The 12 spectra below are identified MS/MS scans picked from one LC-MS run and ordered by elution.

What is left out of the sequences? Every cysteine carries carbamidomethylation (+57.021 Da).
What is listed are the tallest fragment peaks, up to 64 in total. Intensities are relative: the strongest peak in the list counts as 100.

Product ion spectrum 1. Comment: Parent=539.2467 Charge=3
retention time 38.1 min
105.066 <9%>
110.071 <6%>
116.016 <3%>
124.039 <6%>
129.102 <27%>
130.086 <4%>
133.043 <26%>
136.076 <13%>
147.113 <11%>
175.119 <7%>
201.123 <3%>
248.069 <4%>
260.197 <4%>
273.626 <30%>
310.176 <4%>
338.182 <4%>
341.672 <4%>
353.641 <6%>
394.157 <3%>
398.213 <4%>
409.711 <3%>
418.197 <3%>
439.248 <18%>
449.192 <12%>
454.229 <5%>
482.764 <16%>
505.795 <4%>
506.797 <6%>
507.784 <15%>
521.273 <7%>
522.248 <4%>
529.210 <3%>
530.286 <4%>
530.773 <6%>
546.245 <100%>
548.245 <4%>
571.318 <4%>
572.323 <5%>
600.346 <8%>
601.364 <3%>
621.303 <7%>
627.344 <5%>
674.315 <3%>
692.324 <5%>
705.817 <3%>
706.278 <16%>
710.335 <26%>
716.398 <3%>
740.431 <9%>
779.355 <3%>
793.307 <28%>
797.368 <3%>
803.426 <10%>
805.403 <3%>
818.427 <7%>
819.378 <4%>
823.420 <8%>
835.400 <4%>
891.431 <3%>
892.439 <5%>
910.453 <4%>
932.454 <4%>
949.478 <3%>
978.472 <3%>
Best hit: TSKTEYISCPGCGR (prob. 0.90)
Monoisotopic mass: 1614.7130 Da
Order not fixed by the main ion series: T1-Y6, G11-G13
Annotation: 133.043 -> imm(C(cam)), 136.076 -> imm(Y), 175.119 -> y1, 201.123 -> internal-IS, 248.069 -> internal-SC, 273.626 -> y5^2+, 353.641 -> y6^2+, 449.192 -> y4, 546.245 -> y5, 692.324 -> b6-H2O, 706.278 -> y6, 710.335 -> b6, 793.307 -> y7, 805.403 -> b7-H2O, 823.420 -> b7, 892.439 -> b8-H2O, 910.453 -> b8

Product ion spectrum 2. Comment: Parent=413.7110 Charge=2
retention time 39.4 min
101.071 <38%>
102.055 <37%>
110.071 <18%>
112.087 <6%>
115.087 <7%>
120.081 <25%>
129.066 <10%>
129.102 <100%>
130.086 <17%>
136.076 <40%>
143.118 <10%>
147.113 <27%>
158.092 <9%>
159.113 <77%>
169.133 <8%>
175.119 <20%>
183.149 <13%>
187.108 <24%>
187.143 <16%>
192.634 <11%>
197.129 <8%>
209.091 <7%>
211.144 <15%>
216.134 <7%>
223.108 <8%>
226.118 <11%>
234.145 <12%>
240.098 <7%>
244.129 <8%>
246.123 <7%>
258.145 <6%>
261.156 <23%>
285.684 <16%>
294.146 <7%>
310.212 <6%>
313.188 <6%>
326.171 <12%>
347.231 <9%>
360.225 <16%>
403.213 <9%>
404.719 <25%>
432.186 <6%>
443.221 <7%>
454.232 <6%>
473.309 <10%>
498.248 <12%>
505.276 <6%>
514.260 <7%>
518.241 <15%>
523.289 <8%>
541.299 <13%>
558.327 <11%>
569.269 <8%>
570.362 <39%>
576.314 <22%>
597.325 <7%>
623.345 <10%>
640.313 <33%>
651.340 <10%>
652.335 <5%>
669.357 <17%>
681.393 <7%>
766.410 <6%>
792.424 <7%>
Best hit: SVAAGFM[Oxidation]K (prob. 0.95)
Monoisotopic mass: 825.4055 Da
Order not fixed by the main ion series: S1-V2, A4-F6
Annotation: 120.081 -> imm(F), 129.102 -> y1-H2O, 130.086 -> y1-NH3, 147.113 -> y1, 159.113 -> a2, 187.108 -> b2, 258.145 -> b3, 294.146 -> y2, 505.276 -> y5-CH4SO, 569.269 -> y5, 576.314 -> y6-CH4SO, 640.313 -> y6
Probable second peptide in the scan: KSPVEQPLVNK, 3+, precursor 413.58. Ions: 216.134 -> b2, 261.156 -> y2, 313.188 -> b3, 360.225 -> y3, 473.309 -> y4, 541.299 -> b5, 570.362 -> y5, 669.357 -> b6, 766.410 -> b7

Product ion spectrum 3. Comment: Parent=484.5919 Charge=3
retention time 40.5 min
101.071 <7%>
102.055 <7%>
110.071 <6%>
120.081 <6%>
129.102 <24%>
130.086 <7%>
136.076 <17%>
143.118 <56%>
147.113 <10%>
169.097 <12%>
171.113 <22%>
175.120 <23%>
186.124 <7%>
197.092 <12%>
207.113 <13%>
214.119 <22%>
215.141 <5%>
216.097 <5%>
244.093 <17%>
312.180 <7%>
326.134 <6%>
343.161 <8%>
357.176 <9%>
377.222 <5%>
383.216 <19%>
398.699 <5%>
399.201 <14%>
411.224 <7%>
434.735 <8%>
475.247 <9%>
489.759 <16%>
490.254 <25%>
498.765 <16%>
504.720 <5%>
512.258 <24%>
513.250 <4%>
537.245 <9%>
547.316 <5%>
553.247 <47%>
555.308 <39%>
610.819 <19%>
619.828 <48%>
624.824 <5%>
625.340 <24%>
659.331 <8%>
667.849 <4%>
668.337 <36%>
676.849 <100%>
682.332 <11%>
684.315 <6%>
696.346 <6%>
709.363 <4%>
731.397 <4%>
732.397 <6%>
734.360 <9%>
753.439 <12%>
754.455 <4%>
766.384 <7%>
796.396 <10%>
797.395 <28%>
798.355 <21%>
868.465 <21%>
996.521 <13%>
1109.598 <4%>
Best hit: VNELQDKLEAHR (prob. 0.99)
Monoisotopic mass: 1450.7528 Da
Order not fixed by the main ion series: none
Annotation: 101.071 -> imm(Q), 102.055 -> imm(E), 110.071 -> imm(H), 175.120 -> y1, 186.124 -> a2, 197.092 -> b2-NH3, 214.119 -> b2, 216.097 -> internal-NE-CO, 244.093 -> internal-NE, 312.180 -> y2, 326.134 -> b3-NH3, 343.161 -> b3, 357.176 -> internal-NEL, 377.222 -> y6^2+, 383.216 -> y3, 434.735 -> y7^2+, 489.759 -> y8-H2O^2+, 490.254 -> y8-NH3^2+, 498.765 -> y8^2+, 512.258 -> y4, 555.308 -> y9^2+, 610.819 -> y10-H2O^2+, 619.828 -> y10^2+, 625.340 -> y5, 667.849 -> y11-H2O^2+, 668.337 -> y11-NH3^2+, 676.849 -> y11^2+, 753.439 -> y6, 868.465 -> y7, 996.521 -> y8, 1109.598 -> y9

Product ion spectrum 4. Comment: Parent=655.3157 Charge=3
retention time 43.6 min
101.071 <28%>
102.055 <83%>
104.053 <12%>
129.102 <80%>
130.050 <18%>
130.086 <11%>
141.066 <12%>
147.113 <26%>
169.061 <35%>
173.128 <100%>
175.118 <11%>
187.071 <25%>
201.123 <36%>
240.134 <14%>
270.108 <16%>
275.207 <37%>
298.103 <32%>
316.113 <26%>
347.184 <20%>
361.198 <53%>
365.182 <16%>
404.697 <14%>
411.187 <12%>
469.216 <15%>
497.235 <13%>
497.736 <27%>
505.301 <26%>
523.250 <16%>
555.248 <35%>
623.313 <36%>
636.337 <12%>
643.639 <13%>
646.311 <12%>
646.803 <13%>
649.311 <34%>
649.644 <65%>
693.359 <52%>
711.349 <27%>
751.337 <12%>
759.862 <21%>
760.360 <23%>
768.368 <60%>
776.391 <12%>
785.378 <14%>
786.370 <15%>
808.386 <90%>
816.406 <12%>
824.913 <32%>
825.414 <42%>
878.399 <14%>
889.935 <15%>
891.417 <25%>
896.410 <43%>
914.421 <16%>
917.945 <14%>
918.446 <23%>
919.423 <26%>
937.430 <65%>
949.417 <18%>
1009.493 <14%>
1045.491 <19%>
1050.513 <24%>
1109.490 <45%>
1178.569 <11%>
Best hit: EGELNDKQLEDGMTEKK (prob. 0.99)
Monoisotopic mass: 1962.9204 Da
Order not fixed by the main ion series: D6-K7, T14-E15
Annotation: 101.071 -> imm(Q), 102.055 -> a1, 104.053 -> imm(M), 129.102 -> y1-H2O, 130.086 -> y1-NH3, 147.113 -> y1, 169.061 -> b2-H2O, 187.071 -> b2, 275.207 -> y2, 298.103 -> b3-H2O, 316.113 -> b3, 347.184 -> y6^2+, 404.697 -> y7^2+, 411.187 -> b4-H2O, 469.216 -> y8^2+, 505.301 -> y4, 636.337 -> y5, 649.311 -> prec-H2O^3+, 649.644 -> prec-NH3^3+, 693.359 -> y6, 711.349 -> y12^2+, 759.862 -> y13-NH3^2+, 760.360 -> y13-NH3^2+ isotope, 768.368 -> y13^2+, 808.386 -> y7, 816.406 -> y14-NH3^2+, 824.913 -> y14^2+, 825.414 -> y14^2+ isotope, 896.410 -> b8-H2O, 914.421 -> b8, 917.945 -> y16^2+, 918.446 -> y16^2+ isotope, 919.423 -> y8-H2O, 937.430 -> y8, 1009.493 -> b9-H2O, 1050.513 -> y9, 1178.569 -> y10

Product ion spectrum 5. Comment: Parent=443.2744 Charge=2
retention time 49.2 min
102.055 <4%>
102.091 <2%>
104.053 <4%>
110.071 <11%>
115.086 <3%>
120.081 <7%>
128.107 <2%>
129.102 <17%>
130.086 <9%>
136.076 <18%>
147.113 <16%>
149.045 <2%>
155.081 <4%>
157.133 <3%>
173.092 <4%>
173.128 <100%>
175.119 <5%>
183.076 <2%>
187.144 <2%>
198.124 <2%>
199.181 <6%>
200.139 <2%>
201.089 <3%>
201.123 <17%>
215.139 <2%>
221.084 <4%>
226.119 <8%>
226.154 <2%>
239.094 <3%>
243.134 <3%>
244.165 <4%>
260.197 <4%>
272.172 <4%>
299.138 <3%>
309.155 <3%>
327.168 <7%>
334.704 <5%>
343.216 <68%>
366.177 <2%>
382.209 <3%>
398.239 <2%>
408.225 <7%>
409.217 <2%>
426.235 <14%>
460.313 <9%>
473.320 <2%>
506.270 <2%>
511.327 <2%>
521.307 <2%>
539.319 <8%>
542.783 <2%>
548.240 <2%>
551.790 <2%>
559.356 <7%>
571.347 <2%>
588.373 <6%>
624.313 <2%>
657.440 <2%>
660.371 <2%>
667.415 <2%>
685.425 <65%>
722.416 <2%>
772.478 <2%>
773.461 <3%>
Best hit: SLPQTVIK (prob. 0.99)
Monoisotopic mass: 884.5331 Da
Order not fixed by the main ion series: S1-L2, T5-V6
Annotation: 129.102 -> y1-H2O, 130.086 -> y1-NH3, 147.113 -> y1, 173.128 -> a2, 198.124 -> internal-PQ-CO, 201.123 -> b2, 226.119 -> internal-PQ, 260.197 -> y2, 309.155 -> internal-PQT-H2O, 327.168 -> internal-PQT, 334.704 -> y6-NH3^2+, 343.216 -> y6^2+, 398.239 -> a4, 408.225 -> b4-H2O, 426.235 -> b4, 460.313 -> y4, 539.319 -> internal-PQTVI, 571.347 -> y5-NH3, 588.373 -> y5, 667.415 -> y6-H2O, 685.425 -> y6, 722.416 -> b7-NH3

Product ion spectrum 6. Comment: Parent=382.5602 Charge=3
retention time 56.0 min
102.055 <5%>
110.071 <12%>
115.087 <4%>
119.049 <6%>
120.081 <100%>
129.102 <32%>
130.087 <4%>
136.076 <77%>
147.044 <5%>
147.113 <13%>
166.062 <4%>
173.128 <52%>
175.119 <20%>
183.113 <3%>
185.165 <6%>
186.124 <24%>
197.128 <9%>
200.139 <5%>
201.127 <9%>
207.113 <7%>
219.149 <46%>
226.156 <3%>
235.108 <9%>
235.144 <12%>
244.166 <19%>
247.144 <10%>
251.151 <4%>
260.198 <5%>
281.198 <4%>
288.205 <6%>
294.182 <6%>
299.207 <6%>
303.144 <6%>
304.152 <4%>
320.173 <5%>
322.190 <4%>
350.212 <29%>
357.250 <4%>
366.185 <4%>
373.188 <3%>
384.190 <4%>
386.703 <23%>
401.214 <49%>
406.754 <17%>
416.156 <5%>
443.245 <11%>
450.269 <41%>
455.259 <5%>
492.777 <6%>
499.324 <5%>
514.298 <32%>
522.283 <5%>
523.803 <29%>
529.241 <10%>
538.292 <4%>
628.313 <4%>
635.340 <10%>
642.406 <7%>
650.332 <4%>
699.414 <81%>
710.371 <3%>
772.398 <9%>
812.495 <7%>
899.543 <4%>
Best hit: VFSIGKLPER (prob. 0.99)
Monoisotopic mass: 1144.6604 Da
Order not fixed by the main ion series: G5-K6, P8-E9
Annotation: 102.055 -> imm(E), 120.081 -> imm(F), 175.119 -> y1, 186.124 -> internal-GK, 207.113 -> internal-FS-CO, 219.149 -> a2, 235.108 -> internal-FS, 247.144 -> b2, 299.207 -> internal-IGK, 350.212 -> y6^2+, 384.190 -> y3-NH3, 401.214 -> y3, 406.754 -> y7^2+, 450.269 -> y8^2+, 514.298 -> y4, 523.803 -> y9^2+, 699.414 -> y6, 812.495 -> y7

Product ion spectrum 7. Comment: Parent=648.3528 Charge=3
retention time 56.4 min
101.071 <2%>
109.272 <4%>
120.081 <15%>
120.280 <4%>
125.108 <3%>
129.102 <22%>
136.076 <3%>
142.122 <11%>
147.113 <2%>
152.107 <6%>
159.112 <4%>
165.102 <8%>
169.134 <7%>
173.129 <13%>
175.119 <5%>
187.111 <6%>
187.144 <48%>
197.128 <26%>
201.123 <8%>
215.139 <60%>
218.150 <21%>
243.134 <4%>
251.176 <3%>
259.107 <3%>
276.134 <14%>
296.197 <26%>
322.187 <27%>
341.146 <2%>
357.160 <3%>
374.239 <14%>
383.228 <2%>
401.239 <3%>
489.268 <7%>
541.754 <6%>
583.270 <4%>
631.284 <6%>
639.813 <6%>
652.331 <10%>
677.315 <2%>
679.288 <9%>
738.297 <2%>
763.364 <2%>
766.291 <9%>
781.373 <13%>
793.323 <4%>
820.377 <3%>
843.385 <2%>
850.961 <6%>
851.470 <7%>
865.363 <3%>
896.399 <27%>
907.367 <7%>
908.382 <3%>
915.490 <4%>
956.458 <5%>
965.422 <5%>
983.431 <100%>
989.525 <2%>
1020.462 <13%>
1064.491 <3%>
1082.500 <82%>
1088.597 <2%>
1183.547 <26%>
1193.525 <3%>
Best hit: IEGAQVEKVTDTNGLAAVK (prob. 0.90)
Monoisotopic mass: 1942.0371 Da
Order not fixed by the main ion series: G3-K8, T10-G14, L15-A16, A17-V18
Annotation: 101.071 -> imm(Q), 129.102 -> y1-H2O, 147.113 -> y1, 159.112 -> y3^2+, 215.139 -> a2, 243.134 -> b2, 251.176 -> y5^2+, 850.961 -> y17^2+, 851.470 -> y17^2+ isotope, 915.490 -> y18^2+, 989.525 -> y10, 1088.597 -> y11

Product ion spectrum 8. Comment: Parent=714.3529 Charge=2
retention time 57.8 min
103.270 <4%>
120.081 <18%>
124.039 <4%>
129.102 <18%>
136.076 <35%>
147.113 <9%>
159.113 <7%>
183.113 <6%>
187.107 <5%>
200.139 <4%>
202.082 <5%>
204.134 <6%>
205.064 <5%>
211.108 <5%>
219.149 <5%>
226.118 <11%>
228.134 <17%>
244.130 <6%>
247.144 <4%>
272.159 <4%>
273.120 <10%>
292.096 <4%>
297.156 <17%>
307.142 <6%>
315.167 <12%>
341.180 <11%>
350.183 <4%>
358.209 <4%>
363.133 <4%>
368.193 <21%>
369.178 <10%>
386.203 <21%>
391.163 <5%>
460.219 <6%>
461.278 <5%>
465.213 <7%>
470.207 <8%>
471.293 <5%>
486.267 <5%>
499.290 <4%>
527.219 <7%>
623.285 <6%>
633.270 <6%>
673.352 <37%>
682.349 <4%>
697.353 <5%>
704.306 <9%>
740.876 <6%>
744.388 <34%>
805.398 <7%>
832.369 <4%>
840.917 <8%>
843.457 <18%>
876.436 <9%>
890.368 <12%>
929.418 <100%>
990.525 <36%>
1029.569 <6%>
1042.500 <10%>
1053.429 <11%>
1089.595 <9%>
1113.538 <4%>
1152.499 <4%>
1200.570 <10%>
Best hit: LNSAIPQAYYCK (prob. 0.99)
Monoisotopic mass: 1426.6915 Da
Order not fixed by the main ion series: L1-N2
Annotation: 129.102 -> y1-H2O, 136.076 -> imm(Y), 147.113 -> y1, 200.139 -> a2, 202.082 -> internal-NS, 211.108 -> b2-NH3, 226.118 -> internal-PQ, 228.134 -> b2, 272.159 -> internal-SAI, 273.120 -> internal-NSA, 297.156 -> b3-H2O, 307.142 -> y2, 315.167 -> b3, 358.209 -> a4, 368.193 -> b4-H2O, 369.178 -> b4-NH3, 386.203 -> b4, 460.219 -> internal-PQAY, 465.213 -> y7^2+, 470.207 -> y3, 471.293 -> a5, 499.290 -> b5, 623.285 -> internal-PQAYY, 633.270 -> y4, 704.306 -> y5, 832.369 -> y6, 929.418 -> y7, 1042.500 -> y8, 1113.538 -> y9, 1200.570 -> y10
Probable second peptide in the scan: VSGM[Oxidation]AAEGGNYVFVAPDKEGK, 3+, precursor 714.68. Ions: 187.107 -> b2, 204.134 -> y2, 244.130 -> b3, 391.163 -> b4, 673.352 -> y6, 744.388 -> y7, 843.457 -> y8, 890.368 -> b10, 990.525 -> y9, 1053.429 -> b11, 1089.595 -> y10, 1152.499 -> b12

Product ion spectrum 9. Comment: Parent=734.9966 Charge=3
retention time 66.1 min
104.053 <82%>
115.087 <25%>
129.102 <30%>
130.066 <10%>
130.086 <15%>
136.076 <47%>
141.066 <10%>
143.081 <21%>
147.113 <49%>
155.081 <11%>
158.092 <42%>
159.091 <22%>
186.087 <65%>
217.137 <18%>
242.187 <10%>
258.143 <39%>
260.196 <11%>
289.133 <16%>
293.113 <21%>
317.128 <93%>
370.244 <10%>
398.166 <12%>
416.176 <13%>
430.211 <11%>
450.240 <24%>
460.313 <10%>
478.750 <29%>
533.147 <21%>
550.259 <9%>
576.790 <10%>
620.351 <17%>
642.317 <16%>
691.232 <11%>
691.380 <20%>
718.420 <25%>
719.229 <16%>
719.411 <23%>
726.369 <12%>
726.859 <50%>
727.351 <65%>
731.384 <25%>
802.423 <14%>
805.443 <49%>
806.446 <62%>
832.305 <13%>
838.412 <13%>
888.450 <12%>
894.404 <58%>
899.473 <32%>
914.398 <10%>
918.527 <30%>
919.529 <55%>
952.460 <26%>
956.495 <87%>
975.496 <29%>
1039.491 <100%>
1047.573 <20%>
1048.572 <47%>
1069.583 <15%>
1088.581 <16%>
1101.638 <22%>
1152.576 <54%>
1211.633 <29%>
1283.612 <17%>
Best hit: AADGTPCCDWIGPAGSGHFVK (prob. 0.90)
Monoisotopic mass: 2201.9623 Da
Order not fixed by the main ion series: D3-T5, P6-W10, G15-V20
Annotation: 115.087 -> a2, 129.102 -> y1-H2O, 130.086 -> y1-NH3, 143.081 -> b2, 147.113 -> y1, 159.091 -> imm(W), 398.166 -> b5-H2O, 416.176 -> b5, 450.240 -> y9^2+, 478.750 -> y10^2+, 533.147 -> internal-PCCD, 719.229 -> internal-PCCDW, 731.384 -> y7, 802.423 -> y8, 894.404 -> y16^2+, 899.473 -> y9, 956.495 -> y10, 1069.583 -> y11
Probable second peptide in the scan: NAMLSNM[Oxidation]ACSLIK, 2+, precursor 734.85. Ions: 186.087 -> b2, 260.196 -> y2, 317.128 -> b3, 430.211 -> b4, 460.313 -> y4, 691.380 -> y6, 838.412 -> y7, 952.460 -> y8, 1039.491 -> y9, 1152.576 -> y10, 1283.612 -> y11

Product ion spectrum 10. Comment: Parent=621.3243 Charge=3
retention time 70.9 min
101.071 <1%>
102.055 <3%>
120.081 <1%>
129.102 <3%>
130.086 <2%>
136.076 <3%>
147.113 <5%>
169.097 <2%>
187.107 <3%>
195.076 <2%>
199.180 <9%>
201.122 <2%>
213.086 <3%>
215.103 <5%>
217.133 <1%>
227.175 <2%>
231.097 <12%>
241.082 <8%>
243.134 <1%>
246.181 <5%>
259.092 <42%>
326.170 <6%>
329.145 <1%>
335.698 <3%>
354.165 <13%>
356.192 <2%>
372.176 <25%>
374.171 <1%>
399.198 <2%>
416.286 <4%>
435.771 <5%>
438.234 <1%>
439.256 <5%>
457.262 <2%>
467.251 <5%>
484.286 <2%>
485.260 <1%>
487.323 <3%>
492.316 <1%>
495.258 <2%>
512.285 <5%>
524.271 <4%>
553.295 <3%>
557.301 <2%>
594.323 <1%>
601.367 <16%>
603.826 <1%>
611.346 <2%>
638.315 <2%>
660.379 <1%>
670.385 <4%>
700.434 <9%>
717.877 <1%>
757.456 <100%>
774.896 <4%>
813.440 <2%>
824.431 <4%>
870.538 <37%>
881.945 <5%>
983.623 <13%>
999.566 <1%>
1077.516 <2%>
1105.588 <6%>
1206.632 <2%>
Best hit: VDVNDLTPEKLAEYQK (prob. 0.90)
Monoisotopic mass: 1860.9469 Da
Order not fixed by the main ion series: D5-L6, P8-L11, A12-E13, Y14-Q15
Annotation: 101.071 -> imm(Q), 102.055 -> imm(E), 129.102 -> y1-H2O, 130.086 -> y1-NH3, 136.076 -> imm(Y), 147.113 -> y1, 187.107 -> a2, 215.103 -> b2, 438.234 -> y3, 553.295 -> y9^2+, 603.826 -> y10^2+, 638.315 -> y5, 717.877 -> y12^2+, 774.896 -> y13^2+, 824.431 -> y14^2+, 881.945 -> y15^2+, 1105.588 -> y9, 1206.632 -> y10
Probable second peptide in the scan: EELIGVNAGIVK, 2+, precursor 621.36. Ions: 246.181 -> y2, 259.092 -> b2, 372.176 -> b3, 416.286 -> y4, 485.260 -> b4, 487.323 -> y5, 601.367 -> y6, 700.434 -> y7, 757.456 -> y8, 870.538 -> y9, 983.623 -> y10

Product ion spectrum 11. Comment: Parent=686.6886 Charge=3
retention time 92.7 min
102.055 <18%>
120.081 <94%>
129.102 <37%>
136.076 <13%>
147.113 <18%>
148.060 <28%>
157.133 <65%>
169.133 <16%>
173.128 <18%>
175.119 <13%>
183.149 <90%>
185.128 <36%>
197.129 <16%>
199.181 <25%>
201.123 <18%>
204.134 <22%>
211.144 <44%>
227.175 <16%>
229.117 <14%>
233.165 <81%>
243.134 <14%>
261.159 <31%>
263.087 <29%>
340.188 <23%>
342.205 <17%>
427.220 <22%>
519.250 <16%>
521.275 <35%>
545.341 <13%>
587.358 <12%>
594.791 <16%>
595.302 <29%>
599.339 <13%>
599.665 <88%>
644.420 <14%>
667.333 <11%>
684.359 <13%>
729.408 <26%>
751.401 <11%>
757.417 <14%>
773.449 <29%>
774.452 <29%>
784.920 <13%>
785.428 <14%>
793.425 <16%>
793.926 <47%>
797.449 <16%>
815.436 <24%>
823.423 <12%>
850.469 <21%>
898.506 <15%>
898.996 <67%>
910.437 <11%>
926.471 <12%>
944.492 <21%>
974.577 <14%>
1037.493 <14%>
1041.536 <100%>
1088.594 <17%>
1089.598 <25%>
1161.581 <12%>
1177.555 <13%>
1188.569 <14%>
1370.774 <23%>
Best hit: AIIDSSLGIM[Oxidation]PENNGEIIR (prob. 0.99)
Monoisotopic mass: 2057.0463 Da
Order not fixed by the main ion series: A1-I2, I3-D4, S5-G8, G15-I18
Annotation: 102.055 -> imm(E), 157.133 -> a2, 175.119 -> y1, 185.128 -> b2, 342.205 -> internal-IID, 521.275 -> y9^2+, 587.358 -> y5, 594.791 -> y10^2+, 684.359 -> y6-NH3, 757.417 -> b8, 815.436 -> y7, 823.423 -> y15^2+, 926.471 -> y8-H2O, 944.492 -> y8, 1041.536 -> y9, 1188.569 -> y10

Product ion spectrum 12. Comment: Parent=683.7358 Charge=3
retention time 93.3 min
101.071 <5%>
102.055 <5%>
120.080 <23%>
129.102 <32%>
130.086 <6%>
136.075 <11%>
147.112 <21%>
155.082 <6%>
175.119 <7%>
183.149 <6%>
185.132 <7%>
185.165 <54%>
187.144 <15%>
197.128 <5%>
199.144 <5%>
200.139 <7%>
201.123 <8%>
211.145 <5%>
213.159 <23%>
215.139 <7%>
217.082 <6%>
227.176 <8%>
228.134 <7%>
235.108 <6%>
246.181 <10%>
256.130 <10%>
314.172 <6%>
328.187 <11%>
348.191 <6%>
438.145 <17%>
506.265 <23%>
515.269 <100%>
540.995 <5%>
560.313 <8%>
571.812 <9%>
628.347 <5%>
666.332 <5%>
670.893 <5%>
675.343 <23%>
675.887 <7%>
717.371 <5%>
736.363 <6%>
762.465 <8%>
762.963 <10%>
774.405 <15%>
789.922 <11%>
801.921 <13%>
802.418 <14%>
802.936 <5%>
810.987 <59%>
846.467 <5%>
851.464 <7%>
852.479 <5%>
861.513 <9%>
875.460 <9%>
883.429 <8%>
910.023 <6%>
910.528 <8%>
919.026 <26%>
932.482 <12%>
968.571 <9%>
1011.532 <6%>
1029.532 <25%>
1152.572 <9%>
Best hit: VIDTPPVTAVAKDGIQLIAK (prob. 0.90)
Monoisotopic mass: 2048.1881 Da
Order not fixed by the main ion series: V1-I2, P6-A19
Annotation: 101.071 -> imm(Q), 129.102 -> y1-H2O, 130.086 -> y1-NH3, 147.112 -> y1, 185.165 -> a2, 200.139 -> y2-H2O, 201.123 -> y2-NH3, 213.159 -> b2, 328.187 -> b3, 762.465 -> y15^2+, 762.963 -> y15^2+ isotope, 810.987 -> y16^2+, 861.513 -> y17^2+, 910.023 -> y18-H2O^2+, 910.528 -> y18-H2O^2+ isotope, 919.026 -> y18^2+, 968.571 -> y9-NH3

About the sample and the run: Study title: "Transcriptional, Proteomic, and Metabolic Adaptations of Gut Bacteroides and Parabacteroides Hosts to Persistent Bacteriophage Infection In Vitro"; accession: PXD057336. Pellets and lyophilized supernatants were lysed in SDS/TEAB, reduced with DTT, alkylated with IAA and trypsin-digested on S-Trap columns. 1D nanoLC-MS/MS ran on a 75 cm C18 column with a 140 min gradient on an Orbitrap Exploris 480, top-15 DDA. Cleavage enzyme: trypsin. Instrument and fragmentation method: Orbitrap Exploris 480, HCD.